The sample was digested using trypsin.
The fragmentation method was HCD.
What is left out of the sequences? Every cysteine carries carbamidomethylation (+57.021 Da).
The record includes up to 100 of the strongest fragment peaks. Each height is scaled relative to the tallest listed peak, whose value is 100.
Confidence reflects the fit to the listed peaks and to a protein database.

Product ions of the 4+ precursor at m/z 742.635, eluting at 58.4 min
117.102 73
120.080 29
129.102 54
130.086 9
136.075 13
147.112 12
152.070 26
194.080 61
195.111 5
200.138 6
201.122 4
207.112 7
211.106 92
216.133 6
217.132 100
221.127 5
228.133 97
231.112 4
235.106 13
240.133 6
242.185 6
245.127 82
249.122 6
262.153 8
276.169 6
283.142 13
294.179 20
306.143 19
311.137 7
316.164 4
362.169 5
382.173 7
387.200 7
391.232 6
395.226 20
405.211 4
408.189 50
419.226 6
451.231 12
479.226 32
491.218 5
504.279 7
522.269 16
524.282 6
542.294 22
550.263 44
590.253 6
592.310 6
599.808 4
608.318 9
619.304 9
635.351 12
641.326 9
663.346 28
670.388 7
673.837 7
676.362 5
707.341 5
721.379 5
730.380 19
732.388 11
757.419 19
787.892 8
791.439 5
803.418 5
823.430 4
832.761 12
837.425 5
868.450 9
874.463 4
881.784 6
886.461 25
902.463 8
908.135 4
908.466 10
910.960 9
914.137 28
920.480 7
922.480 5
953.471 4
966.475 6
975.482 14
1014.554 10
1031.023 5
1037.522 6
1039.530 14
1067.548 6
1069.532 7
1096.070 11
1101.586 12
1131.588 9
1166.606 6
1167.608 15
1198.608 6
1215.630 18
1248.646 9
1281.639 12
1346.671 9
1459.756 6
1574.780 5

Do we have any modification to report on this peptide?
No reportable modification.

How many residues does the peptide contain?
The peptide is 25 residues long.

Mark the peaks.
120.08 = Imm-F, 129.10 = y1-18, 130.09 = y1-17, 136.08 = Imm-Y, 147.11 = y1, 200.14 = a2, 207.11 = int. YA-28, 211.11 = b2-17, 216.13 = int. SK, 217.13 = int. PF-28, 221.13 = int. FT-28, 228.13 = b2, 231.11 = int. FT-18, 235.11 = int. YA, 242.19 = int. LK, 245.13 = int. PF, 249.12 = int. FT, 276.17 = y2-18, 283.14 = int. FY-28, 294.18 = y2, 306.14 = int. YAA, 311.14 = int. FY, 362.17 = int. FVD, 382.17 = int. FYA, 387.20 = int. KEF-18, 395.23 = y3, 405.21 = int. KEF, 408.19 = int. PFY, 419.23 = int. YAAL, 479.23 = int. PFYA, 504.28 = int. KEFV, 524.28 = y4-18, 542.29 = y4, 550.26 = int. PFYAA, 599.81 = y10-17^2+, 608.32 = y10^2+, 663.35 = int. PFYAAL, 670.39 = y5, 673.84 = y11^2+, 721.38 = y12-18^2+, 730.38 = y12^2+, 757.42 = y6, 787.89 = y13^2+, 832.76 = y21^3+, 837.43 = y14^2+, 868.45 = y7-18, 881.78 = y22^3+, 886.46 = y7, 910.96 = y15^2+, 914.14 = y23^3+, 966.48 = y16-18^2+, 975.48 = y16^2+, 1014.55 = y8, 1031.02 = y17-17^2+, 1039.53 = y17^2+, 1096.07 = y18^2+, 1101.59 = y9, 1131.59 = y19^2+, 1198.61 = y10-17, 1215.63 = y10, 1248.65 = y21^2+, 1346.67 = y11, 1459.76 = y12, 1574.78 = y13

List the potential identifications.
VQPFYAALKEFVDLMNSKESKFTFK
Match probability: 99%

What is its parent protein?
Gamma-butyrobetaine dioxygenase (BBOX1, O75936), residues 307 to 331.

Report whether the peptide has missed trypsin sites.
Number missed: 3, directly after K9, K18 and K21.

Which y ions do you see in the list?
y1, y2, y3, y4, y5, y6, y7, y8, y9, y10, y11, y12, y13, y14, y15, y16, y17, y18, y19, y21, y22 and y23.